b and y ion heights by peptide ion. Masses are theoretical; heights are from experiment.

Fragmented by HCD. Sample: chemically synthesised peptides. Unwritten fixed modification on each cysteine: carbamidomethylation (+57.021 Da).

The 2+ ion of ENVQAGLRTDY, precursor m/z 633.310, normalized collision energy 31
<pre>
182.081(160) [y1]
244.093(999) [b2]
297.108(60) [y2]
343.161(220) [b3]
362.685(20) [y6(2+)]
398.156(20) [y3]
462.233(20) [y8(2+)]
471.220(30) [b4]
511.767(20) [y9(2+)]
542.257(30) [b5]
554.257(220) [y4]
667.341(100) [y5]
724.362(839) [y6]
795.400(999) [y7]
868.464(40) [b8]
923.458(609) [y8]
1022.527(210) [y9]
1084.538(20) [b10]
</pre>

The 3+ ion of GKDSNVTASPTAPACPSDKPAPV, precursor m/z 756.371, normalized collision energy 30
<pre>
186.124(90) [b2]
215.139(889) [y2]
286.176(30) [y3]
383.229(100) [y4]
387.193(20) [b8(2+)]
388.183(20) [b4]
405.721(260) [y8(2+)]
479.235(20) [b10(2+)]
485.737(300) [y9(2+)]
502.226(20) [b5]
511.324(90) [y5]
521.255(40) [y10(2+)]
529.759(20) [b11(2+)]
565.278(50) [b12(2+)]
569.782(759) [y11(2+)]
601.294(130) [b6]
605.300(150) [y12(2+)]
613.804(50) [b13(2+)]
626.351(70) [y6]
649.323(40) [b14(2+)]
702.342(50) [b7]
704.350(90) [y14(2+)]
713.383(80) [y7]
729.338(30) [b15(2+)]
747.867(40) [y15(2+)]
773.379(140) [b8]
810.436(999) [y8]
860.411(260) [b9]
957.464(20) [b10]
970.466(240) [y9]
1026.986(70) [b21(2+)]
1041.503(160) [y10]
1058.511(100) [b11]
1129.548(490) [b12]
1138.556(480) [y11]
1209.593(40) [y12]
1297.638(70) [b14]
1457.669(30) [b15]
</pre>

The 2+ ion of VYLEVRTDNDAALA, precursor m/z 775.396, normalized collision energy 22
<pre>
203.139(476) [y2]
263.139(166) [b2]
274.176(95) [y3]
376.223(48) [b3]
505.266(71) [b4]
603.293(143) [b10(2+)]
638.812(476) [b11(2+)]
674.331(999) [b12(2+)]
730.873(262) [b13(2+)]
760.435(71) [b6]
946.459(48) [y9]
976.510(48) [b8]
1045.527(48) [y10]
1174.570(24) [y11]
1205.580(71) [b10]
1276.617(119) [b11]
1287.654(48) [y12]
1347.654(714) [b12]
</pre>

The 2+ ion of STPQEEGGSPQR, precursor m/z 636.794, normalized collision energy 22
<pre>
189.087(20) [b2]
400.230(20) [y3]
542.755(999) [y10(2+)]
601.305(30) [y6]
730.348(30) [y7]
859.390(30) [y8]
1084.502(50) [y10]
</pre>

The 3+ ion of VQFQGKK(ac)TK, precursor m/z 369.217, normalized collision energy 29
<pre>
147.113(260) [y1]
228.134(160) [b2]
248.160(150) [y2]
302.195(70) [y5(2+)]
366.224(150) [y6(2+)]
418.266(410) [y3]
439.758(380) [y7(2+)]
503.788(80) [y8(2+)]
546.361(80) [y4]
603.382(999) [y5]
731.441(210) [y6]
878.509(50) [y7]
</pre>

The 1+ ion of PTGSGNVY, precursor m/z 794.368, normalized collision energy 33
<pre>
182.081(89) [y1]
199.108(300) [b2]
256.129(155) [b3]
343.161(322) [b4]
400.183(155) [b5]
514.226(999) [b6]
596.267(244) [y6]
613.294(988) [b7]
697.315(122) [y7]
</pre>

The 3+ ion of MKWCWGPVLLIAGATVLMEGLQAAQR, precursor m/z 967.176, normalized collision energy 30
<pre>
175.119(220) [y1]
260.143(100) [b2]
303.178(250) [y2]
374.215(250) [y3]
445.252(470) [y4]
502.253(20) [y9(2+)]
523.241(10) [b8(2+)]
573.310(410) [y5]
579.783(90) [b9(2+)]
606.253(30) [b4]
636.325(170) [b10(2+)]
686.394(240) [y6]
692.867(100) [b11(2+)]
728.386(90) [b12(2+)]
743.416(999) [y7]
756.896(60) [b13(2+)]
792.332(50) [b5]
842.939(80) [b15(2+)]
849.353(50) [b6]
872.458(639) [y8]
892.473(40) [b16(2+)]
949.015(20) [b17(2+)]
1003.499(789) [y9]
1045.475(90) [b8]
1116.583(809) [y10]
1158.559(160) [b9]
1215.651(210) [y11]
1271.643(210) [b10]
1316.699(200) [y12]
1384.727(120) [b11]
1387.736(40) [y13]
1444.758(150) [y14]
1455.764(60) [b12]
1512.785(20) [b13]
1515.795(80) [y15]
1583.823(30) [b14]
</pre>